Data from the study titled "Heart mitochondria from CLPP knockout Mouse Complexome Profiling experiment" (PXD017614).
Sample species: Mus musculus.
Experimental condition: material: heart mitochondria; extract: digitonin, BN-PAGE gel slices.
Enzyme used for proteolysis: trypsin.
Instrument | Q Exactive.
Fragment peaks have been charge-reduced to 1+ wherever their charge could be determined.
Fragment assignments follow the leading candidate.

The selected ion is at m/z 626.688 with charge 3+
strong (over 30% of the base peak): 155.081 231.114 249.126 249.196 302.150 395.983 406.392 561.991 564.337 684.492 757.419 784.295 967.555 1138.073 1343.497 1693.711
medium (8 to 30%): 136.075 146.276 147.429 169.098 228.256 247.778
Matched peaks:
y7	757.419
y9 +PI	967.555
b2 +GP	155.081
b3 +F	302.150
Putative peptide: GPFLPASAVAPIPSPSNKK, 0.60
Observed mass: 1877.042 Da